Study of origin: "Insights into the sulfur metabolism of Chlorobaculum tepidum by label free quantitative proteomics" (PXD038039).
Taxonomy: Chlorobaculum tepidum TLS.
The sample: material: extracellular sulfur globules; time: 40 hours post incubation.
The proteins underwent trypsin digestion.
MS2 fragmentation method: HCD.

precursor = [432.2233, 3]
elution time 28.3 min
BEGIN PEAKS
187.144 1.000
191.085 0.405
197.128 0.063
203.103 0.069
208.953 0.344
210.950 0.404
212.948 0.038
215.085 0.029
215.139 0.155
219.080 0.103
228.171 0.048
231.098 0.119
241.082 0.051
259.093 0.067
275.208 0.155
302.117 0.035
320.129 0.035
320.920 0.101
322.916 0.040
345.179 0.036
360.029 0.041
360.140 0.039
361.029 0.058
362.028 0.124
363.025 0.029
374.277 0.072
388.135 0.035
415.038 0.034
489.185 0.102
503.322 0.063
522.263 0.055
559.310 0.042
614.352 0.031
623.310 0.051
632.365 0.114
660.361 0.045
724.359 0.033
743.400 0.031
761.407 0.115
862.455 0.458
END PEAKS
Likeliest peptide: SMTITEEEVKK (confidence 0.99)
Modified residues: none
Chemical formula: C54H95N13O21S
Theoretical neutral mass: 1293.6486 Da
Precursor error: -0.4 ppm
Intensity explained: 37%
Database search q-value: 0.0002
Protein: Transcriptional regulator, ArsR family (CT0646, Q8KEP0)
Position in protein: 4-14
Taxon: Chlorobaculum tepidum
Observed mass: 1293.648 Da
Identified fragments:
191.085 → a2
219.080 → b2
275.208 → y2
302.117 → b3-H2O
320.129 → b3
360.140 → int. TEE
374.277 → y3
388.135 → int. EEE
489.185 → int. TEEE
503.322 → y4
614.352 → y5-H2O
632.365 → y5
743.400 → y6-H2O
761.407 → y6
862.455 → y7